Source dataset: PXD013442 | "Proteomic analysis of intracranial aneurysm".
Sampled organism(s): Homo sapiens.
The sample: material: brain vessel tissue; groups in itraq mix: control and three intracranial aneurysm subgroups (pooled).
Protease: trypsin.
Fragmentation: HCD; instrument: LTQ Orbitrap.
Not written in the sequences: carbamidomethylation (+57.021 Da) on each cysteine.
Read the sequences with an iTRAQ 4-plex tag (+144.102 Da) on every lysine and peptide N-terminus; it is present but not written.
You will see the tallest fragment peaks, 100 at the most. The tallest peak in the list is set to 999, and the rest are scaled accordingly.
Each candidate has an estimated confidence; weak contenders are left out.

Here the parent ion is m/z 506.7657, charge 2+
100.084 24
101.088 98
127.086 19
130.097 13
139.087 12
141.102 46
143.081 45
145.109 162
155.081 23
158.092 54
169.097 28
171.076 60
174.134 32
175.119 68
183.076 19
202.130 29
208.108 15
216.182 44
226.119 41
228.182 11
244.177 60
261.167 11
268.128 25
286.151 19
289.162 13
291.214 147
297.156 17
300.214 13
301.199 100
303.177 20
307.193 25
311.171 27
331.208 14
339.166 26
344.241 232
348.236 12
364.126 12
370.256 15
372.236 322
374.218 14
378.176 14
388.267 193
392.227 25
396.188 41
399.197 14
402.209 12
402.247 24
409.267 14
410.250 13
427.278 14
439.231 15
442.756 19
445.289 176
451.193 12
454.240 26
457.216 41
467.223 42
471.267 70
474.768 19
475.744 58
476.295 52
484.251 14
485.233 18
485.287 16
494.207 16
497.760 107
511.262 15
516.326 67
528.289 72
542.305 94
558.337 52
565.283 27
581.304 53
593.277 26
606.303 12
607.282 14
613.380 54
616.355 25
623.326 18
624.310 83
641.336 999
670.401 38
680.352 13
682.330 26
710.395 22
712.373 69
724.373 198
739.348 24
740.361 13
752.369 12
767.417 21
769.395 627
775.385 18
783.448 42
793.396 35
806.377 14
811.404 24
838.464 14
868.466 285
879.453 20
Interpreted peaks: cleaved tag = 145.109, y1-NH3 = 158.092, a1 = 174.134, y1 = 175.119, b1 = 202.130, a2 = 261.167, b2 = 289.162, y3 = 331.208, b4 = 457.216, prec-H2O++ = 497.760, b6 = 682.330, y7 = 724.373, b7 = 739.348, y8-H2O = 793.396, y8 = 811.404
Candidate: GSE(-h2o)GPQGVR, probability 40%